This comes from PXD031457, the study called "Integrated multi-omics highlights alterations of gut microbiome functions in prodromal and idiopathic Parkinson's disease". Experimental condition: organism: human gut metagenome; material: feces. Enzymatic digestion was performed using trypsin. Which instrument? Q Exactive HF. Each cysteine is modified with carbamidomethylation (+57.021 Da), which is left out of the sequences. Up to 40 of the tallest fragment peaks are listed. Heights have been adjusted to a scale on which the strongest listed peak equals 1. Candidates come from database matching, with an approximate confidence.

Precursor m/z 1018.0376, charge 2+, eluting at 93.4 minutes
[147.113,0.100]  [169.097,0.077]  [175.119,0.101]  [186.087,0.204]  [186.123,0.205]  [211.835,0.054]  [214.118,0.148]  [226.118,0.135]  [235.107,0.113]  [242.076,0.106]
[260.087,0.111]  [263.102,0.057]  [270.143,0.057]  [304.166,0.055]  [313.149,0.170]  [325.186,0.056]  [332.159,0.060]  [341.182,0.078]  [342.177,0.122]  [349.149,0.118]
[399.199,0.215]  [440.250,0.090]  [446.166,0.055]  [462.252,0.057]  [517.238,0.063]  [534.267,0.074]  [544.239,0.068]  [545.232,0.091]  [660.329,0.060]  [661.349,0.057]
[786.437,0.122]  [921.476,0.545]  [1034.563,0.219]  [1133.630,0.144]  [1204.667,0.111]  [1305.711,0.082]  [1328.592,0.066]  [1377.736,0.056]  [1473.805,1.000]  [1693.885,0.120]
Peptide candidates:
#1 NVQGYPATAVLPYSQALSR [secure, 99%]
Molecular formula: C91H143N25O28; Monoisotopic mass: 2034.0534 Da; Precursor error: +3.5 ppm; Bonds covered: 10 of 18; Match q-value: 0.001; Order not fixed by the main ion series: N1-V2, P6-A7, P12-S18
Matched peaks:
y1: 175.119
y8: 921.476
y9: 1034.563
y10: 1133.630
y11: 1204.667
y12: 1305.711
y14: 1473.805
y16: 1693.885
b2: 214.118
b3: 342.177
b4: 399.199
b5-NH3: 545.232
a2: 186.123
internal-PA: 169.097
internal-QG: 186.087
internal-PAT: 270.143
internal-YPA: 332.159
internal-PATA: 341.182
internal-QGY: 349.149
internal-PATAV: 440.250